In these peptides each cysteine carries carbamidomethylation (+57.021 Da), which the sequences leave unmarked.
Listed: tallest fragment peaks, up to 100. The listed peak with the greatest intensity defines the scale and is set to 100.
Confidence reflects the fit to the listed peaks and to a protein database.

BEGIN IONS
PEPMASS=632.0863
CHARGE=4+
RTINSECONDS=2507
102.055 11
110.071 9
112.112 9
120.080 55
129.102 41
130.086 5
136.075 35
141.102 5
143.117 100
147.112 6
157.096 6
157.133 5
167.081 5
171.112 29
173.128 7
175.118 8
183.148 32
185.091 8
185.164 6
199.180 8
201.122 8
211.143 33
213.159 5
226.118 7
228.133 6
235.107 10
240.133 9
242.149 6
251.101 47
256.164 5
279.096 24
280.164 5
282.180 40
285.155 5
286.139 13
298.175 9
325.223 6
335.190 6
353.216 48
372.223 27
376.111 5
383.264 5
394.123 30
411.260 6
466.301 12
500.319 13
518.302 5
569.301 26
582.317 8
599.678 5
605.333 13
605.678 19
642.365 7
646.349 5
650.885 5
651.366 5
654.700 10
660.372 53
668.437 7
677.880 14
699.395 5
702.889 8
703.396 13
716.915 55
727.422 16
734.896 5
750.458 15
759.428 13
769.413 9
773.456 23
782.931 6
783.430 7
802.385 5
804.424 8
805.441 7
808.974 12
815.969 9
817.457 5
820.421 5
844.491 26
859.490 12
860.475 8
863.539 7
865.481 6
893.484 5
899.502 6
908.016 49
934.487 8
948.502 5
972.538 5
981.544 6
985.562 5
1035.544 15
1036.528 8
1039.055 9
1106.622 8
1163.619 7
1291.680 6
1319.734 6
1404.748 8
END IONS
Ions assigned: a2 (143.12), Imm-F (120.08), y16 2+ (908.02), Imm-Y (136.08), int. DYD (394.12), b2 (171.11), y16 3+ (605.68), y9 (1035.54), b3 (286.14), y12 2+ isotope (703.40), y5 (605.33), y13 2+ (759.43), y15 2+ (859.49), Imm-E (102.06), y17 3+ (654.70), int. PSL (298.18), y18 2+ (1039.06), y14 2+ (815.97), y12 2+ (702.89), y1 (175.12), y12 (1404.75), y8 (934.49), y10 2+ (582.32), y7 (805.44), y10 (1163.62), y11 (1291.68), y16-NH3 2+ (899.50), int. PSLI (411.26), y17 2+ (981.54), y17-H2O 2+ (972.54), y4 (518.30), int. PSL-H2O (280.16), y11 2+ (646.35)
Proposed peptides:
- GIDYDFPSLILQKTESISKTNR | near certain
PTMs: none
Elemental formula: C112H181N29O37
Calculated mass: 2524.3173 Da
Mass error: -0.5 ppm
Cleavages seen: 17 of 21
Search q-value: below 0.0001
From protein: MKI67 FHA domain-interacting nucleolar phosphoprotein (NIFK, Q9BYG3)
Protein's organism: Homo sapiens
Order not fixed by the main ion series: G1-I2, S16-I17, K19-N21

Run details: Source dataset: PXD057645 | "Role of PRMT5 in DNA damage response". Origin (species): Homo sapiens. The study examines PRMT5, a symmetric arginine dimethyltransferase, and its interacting nuclear and mitochondrial proteins in human cells, and evaluates arginine methylation of these partners. Protein reduced with 5 mM TCEP, alkylated with 50 mM iodoacetamide, trypsin digested (1:50, 16 h, 37 °C), C18 desalted, resuspended in 2% acetonitrile/0.1% formic acid; LC-MS/MS on Orbitrap Exploris 240. Enzymatic digestion was performed using trypsin. MS/MS on Orbitrap Exploris 240, fragmentation by HCD.